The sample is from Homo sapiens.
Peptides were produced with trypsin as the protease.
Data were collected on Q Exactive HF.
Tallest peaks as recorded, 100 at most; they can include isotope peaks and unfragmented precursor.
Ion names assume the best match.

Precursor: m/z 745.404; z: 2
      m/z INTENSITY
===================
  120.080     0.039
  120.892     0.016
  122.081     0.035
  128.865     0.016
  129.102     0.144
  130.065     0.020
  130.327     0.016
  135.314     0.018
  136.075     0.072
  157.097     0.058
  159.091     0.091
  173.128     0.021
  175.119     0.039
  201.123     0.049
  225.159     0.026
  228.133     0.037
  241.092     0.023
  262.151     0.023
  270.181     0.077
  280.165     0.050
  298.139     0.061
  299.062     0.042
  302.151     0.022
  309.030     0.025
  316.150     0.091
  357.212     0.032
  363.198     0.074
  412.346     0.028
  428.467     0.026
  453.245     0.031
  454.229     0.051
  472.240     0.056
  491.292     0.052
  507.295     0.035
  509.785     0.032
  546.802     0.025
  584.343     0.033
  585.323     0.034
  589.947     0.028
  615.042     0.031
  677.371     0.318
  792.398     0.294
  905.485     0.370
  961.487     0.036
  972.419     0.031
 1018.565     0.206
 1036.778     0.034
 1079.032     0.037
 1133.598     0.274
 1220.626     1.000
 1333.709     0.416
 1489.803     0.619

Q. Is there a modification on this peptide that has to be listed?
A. None to report.

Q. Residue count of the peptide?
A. Residues: 13.

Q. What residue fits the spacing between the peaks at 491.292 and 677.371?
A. The separation is 186.079, consistent with tryptophan (W) at residue mass 186.079.

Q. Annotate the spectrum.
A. y1 +R at 175.119, y2 +S at 262.151, y3 +T at 363.198, y4 +K at 491.292, y5 +W at 677.371, y6 +D at 792.398, y7 +L at 905.485, y7^2+ at 453.245, y8 +I at 1018.565, y8^2+ at 509.785, y9 +D at 1133.598, y10 +S at 1220.626, y11 +I at 1333.709, b2 +GV at 157.097, b3 +I at 270.181, b4 +S at 357.212, b5 +D at 472.240, b6 +I at 585.323, b5-H2O at 454.229, a2 at 129.102, precursor at 1489.803, internal-IS-CO at 173.128, internal-IS at 201.123, internal-ISD-H2O at 298.139, internal-ISD at 316.150, imm(W) at 159.091

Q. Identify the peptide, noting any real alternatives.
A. GVISDILDWKTSR 99%